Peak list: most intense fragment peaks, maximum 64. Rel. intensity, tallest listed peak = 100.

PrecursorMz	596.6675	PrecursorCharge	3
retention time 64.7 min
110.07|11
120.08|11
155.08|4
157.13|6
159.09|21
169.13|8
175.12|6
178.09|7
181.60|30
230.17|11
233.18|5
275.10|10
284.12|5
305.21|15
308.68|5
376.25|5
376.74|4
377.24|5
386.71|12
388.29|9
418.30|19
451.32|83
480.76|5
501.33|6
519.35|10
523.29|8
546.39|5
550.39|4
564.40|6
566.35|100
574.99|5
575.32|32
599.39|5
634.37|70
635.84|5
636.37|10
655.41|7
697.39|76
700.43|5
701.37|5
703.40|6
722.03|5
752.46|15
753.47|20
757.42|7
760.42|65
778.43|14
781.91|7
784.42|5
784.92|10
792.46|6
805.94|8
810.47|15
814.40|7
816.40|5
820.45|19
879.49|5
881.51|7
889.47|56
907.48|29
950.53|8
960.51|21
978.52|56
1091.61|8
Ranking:
1) (tmtpro)-LTDWSALMDK(tmtpro) 99%
Mods: a TMTpro tag on the N-terminus and a TMTpro tag on K10
Theoretical neutral mass: 1786.9785 Da
Precursor mass error: +1.2 ppm
Intensity explained: 59%
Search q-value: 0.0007
From protein: Serine/threonine-protein kinase N2 (Pkn2, Q8BWW9)
Residues: 917-926
Species: Mus musculus
Precursor neutral mass: 1786.981 Da
Interpreted peaks:
159.09	immonium W
305.21	cleaved tag
418.30	b1
451.32	y1
501.33	b2-18
519.35	b2
566.35	y2
634.37	b3
697.39	y3
792.46	y4-18
810.47	y4
820.45	b4
879.49	a5
881.51	y5
889.47	b5-18
907.48	b5
950.53	y6-18
960.51	b6-18
978.52	b6
1091.61	b7

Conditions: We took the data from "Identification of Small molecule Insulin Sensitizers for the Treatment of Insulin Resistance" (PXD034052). Origin (species): Mus musculus. Recorded for this sample: multiplex: pooled TMTpro-16plex channels of mixed experimental conditions. The peptides come from proteins digested with trypsin. Spectra were acquired by HCD fragmentation; the instrument was Orbitrap Eclipse.